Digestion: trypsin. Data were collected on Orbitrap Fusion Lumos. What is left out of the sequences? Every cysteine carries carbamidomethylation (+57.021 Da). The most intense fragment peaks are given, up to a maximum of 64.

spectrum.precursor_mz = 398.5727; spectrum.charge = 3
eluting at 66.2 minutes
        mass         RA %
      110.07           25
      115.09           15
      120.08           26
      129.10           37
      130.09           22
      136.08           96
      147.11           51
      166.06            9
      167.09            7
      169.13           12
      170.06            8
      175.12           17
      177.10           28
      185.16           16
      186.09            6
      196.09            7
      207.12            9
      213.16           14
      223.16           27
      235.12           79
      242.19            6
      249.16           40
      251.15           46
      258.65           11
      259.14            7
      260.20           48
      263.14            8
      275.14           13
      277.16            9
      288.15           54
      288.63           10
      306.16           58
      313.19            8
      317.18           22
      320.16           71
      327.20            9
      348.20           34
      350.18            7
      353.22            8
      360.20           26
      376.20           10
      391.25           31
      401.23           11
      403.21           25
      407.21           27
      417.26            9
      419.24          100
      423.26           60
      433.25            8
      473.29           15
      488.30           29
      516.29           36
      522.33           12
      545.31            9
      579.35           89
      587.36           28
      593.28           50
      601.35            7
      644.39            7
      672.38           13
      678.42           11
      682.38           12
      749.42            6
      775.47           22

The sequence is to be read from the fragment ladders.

The precursor is at m/z 398.5727, its charge is 3+, and its neutral mass is 1192.696 Da.

Beginning at water plus a proton (19.018), read the y ions from the C-terminus:
y1 147.11: +128.09 = K
y2 260.20: +113.09 = L/I
y3 423.26: +163.06 = Y
y4 522.33: +99.07 = V
y5 579.35: +57.02 = G
y6 678.42: +99.07 = V
y7 775.47: +97.05 = P
Interval from the last y ion to the full peptide (MH+): 418.23 = an open gap

b ladder (N-terminus first), start = proton (1.007):
b ion 306.16: +305.15 = an open gap
b ion 419.24: +113.08 = L/I
b ion 516.29: +97.05 = P
b ion 672.38: +156.09 = possibly R, or G + V (order not shown)

From these steps alone: [305.15]LPVGVYLK. Read L as L or I.

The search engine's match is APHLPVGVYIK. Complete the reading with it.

APH weighs 305.149, for the gap of 305.15.
Peptide mass: 1192.697 Da (calculated).

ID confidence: very high
Fragment ions: {"y_1-H2O": 129.10, "y_1-NH3": 130.09, "immonium Y": 136.08, "y_1": 147.11, "internal PH-CO": 207.12, "internal HL-CO": 223.16, "internal PH": 235.12, "y_2-H2O": 242.19, "internal YI-CO": 249.16, "internal HL": 251.15, "b_5²⁺": 258.65, "y_2": 260.20, "internal VY": 263.14, "internal YI": 277.16, "b_3-H2O": 288.15, "b_3": 306.16, "internal GVY": 320.16, "internal PHL": 348.20, "internal PVGV": 353.22, "a_4": 391.25, "b_4-H2O": 401.23, "b_4": 419.24, "y_3": 423.26, "internal GVYI": 433.25, "a_5": 488.30, "b_5": 516.29, "y_4": 522.33, "y_5": 579.35, "b_7": 672.38, "y_6": 678.42, "y_7": 775.47}